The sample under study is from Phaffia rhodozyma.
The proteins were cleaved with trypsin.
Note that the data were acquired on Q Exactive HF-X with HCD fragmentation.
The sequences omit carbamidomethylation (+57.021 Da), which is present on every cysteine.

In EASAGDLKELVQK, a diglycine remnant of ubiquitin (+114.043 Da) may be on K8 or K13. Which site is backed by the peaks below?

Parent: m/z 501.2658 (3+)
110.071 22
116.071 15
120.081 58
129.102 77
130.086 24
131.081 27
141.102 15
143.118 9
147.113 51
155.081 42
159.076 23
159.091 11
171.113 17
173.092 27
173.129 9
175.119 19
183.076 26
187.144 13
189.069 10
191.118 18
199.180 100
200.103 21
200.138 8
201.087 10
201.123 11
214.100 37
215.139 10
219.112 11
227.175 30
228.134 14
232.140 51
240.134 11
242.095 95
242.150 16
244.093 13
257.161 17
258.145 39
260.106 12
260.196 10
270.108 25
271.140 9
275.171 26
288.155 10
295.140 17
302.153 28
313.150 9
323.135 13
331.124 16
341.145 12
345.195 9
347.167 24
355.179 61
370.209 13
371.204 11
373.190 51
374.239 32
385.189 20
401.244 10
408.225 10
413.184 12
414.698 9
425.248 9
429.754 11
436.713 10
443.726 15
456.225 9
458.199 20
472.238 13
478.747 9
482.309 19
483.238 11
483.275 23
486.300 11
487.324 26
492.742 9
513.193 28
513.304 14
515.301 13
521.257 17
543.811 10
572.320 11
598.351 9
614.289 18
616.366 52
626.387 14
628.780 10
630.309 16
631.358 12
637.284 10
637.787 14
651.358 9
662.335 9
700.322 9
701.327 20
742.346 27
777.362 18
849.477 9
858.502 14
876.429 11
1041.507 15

What is seen for y1 at 147.113, y3 at 374.239 and y5 at 616.366 fits K8 and does not fit K13. It is on K8, making the peptide EASAGDLK(gg)ELVQK.

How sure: 99%
Assigned peaks: 129.102 (y1-H2O) | 616.366 (y5) | 147.113 (y1) | 258.145 (y2-NH3) | 374.239 (y3) | 513.193 (b6-H2O) | 173.092 (a2) | 275.171 (y2) | 183.076 (b2-H2O) | 487.324 (y4) | 270.108 (b3-H2O) | 130.086 (y1-NH3) | 257.161 (y2-H2O) | 331.124 (internal SAGD) | 858.502 (y6) | 244.093 (internal AGD) | 341.145 (b4-H2O) | 572.320 (y9++) | 429.754 (y6++) | 486.300 (y7++) | 201.087 (b2) | 543.811 (y8++) | 651.358 (y11++) | 598.351 (y5-H2O)